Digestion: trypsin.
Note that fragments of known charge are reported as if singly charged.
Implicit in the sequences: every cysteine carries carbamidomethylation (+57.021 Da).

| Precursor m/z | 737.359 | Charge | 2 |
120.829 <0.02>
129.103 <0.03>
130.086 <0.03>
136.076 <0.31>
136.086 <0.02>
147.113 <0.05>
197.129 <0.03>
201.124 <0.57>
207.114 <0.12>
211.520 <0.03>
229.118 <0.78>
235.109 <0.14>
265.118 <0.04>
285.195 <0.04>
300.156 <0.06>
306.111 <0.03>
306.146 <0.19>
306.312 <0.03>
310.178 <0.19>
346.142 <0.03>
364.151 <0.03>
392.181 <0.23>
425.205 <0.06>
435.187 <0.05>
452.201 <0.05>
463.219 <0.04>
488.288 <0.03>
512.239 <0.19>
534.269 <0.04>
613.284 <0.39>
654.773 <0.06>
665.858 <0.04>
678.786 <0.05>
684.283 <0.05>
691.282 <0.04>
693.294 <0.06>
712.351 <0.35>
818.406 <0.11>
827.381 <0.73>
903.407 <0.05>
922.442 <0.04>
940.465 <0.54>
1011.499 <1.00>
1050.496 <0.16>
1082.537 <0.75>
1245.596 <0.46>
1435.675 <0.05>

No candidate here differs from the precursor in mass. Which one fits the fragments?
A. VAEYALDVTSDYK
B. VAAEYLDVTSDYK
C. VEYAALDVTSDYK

VEYAALDVTSDYK, option C. Matching b and y ions: 11 for A, 8 for B and 14 for C.

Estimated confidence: secure, 99%
Fragment assignments:
y1-18 129.103
y1-17 130.086
imm(Y) 136.076
y1 147.113
a2 201.124
int YA-28 207.114
b2 229.118
int YA 235.109
int ALD 300.156
int YAA 306.146
y2 310.178
int EYA-18 346.142
int EYA 364.151
b3 392.181
y3 425.205
int EYAA 435.187
b4 463.219
y4 512.239
y5 613.284
y6 712.351
y7 827.381
y8-18 922.442
y8 940.465
y9 1011.499
y10 1082.537
y11 1245.596